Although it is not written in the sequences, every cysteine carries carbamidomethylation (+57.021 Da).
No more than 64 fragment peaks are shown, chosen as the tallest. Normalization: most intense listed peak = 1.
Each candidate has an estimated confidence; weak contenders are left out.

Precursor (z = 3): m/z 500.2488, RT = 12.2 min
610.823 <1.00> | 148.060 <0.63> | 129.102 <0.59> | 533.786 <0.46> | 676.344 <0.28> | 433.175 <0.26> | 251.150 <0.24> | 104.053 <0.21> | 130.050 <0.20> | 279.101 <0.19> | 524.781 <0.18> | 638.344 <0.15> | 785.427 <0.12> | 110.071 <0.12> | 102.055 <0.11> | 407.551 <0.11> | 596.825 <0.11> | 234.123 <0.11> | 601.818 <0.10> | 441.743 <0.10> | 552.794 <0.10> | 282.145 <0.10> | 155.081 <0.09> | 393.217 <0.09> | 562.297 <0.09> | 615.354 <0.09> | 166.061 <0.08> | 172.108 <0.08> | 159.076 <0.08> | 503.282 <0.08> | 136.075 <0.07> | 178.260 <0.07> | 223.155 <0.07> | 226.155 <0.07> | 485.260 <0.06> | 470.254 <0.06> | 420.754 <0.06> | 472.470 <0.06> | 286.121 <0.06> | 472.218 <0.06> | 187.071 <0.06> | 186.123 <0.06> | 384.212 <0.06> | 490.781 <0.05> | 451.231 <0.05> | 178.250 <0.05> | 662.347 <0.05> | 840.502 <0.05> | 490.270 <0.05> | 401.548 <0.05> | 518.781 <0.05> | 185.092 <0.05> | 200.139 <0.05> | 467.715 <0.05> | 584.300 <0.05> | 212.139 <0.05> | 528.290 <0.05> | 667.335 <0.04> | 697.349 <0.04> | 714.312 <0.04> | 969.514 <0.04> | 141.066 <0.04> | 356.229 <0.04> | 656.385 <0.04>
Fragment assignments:
148.060	y1
279.101	y2
433.175	y4
714.312	y7
528.290	b5
656.385	b6
785.427	b7
393.217	b7++
441.743	b8++
490.270	b9++
533.786	b10++
610.823	b12++
676.344	b13++
130.050	y1-H2O
384.212	b7-H2O++
524.781	b10-H2O++
601.818	b12-H2O++
667.335	b13-H2O++
155.081	int. PG
159.076	int. GE-CO
185.092	int. PS
186.123	int. GK
187.071	int. GE
282.145	int. PPS
286.121	int. PGM
102.055	imm E
104.053	imm M
Match: RGKGEKEPPSPGME, probability 0.99
Modifications: none; Elemental formula: C62H103N19O22S; Calculated monoisotopic mass: 1497.7246 Da; Share of listed intensity explained: 59%; Backbone bonds with an ion: 8 of 13; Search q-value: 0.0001; Protein match: Ribosomal RNA processing protein 1 homolog A (RRP1, P56182); Species: Homo sapiens; Order not fixed by the main ion series: R1-E5, P11-G12

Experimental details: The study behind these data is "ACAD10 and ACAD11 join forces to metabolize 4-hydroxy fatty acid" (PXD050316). Material from Homo sapiens was analysed. The sample: material: cell lysate affinity pull-down; extract: anti-HA pull-down. The digestion used Glu-C. The instrument in this experiment was Orbitrap Fusion Lumos; ions were fragmented by HCD.